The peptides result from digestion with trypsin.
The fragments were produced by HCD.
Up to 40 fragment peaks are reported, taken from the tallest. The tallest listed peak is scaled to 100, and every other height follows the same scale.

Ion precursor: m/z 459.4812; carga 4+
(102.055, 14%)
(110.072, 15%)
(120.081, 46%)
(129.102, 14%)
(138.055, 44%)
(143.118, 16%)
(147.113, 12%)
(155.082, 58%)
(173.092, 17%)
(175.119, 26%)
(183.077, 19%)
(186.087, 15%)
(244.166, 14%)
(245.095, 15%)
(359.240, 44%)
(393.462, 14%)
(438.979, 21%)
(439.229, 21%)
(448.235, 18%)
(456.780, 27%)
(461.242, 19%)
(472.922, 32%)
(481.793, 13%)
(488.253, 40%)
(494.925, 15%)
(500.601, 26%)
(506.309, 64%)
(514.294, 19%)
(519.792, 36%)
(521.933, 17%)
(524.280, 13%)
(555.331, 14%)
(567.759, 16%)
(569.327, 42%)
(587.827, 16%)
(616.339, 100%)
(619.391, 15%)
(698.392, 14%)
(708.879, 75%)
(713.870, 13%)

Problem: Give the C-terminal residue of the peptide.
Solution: R, arginine.

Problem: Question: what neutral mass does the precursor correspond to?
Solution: Computed: 1833.896 Da. Method: (m/z − 1.00728) × 4.

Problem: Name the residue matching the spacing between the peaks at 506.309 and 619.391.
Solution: The interval measures 113.082 and matches leucine or isoleucine (L/I), residue mass 113.084.

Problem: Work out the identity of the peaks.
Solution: 102.055 a1, 110.072 H immonium, 120.081 F immonium, 173.092 a2, 175.119 y1, 183.077 b2-H2O, 186.087 internal-GQ, 359.240 y3, 456.780 y7^2, 472.922 y12^3, 506.309 y4, 514.294 y8^2, 521.933 y13^3, 587.827 y9^2, 616.339 y10^2, 619.391 y5, 708.879 y12^2

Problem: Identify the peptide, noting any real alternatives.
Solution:
- EAAM(ox)GQGFDRHLFALR | 99%

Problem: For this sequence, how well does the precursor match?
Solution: The mass error is +0.7 ppm, as the calculated m/z is 459.4809.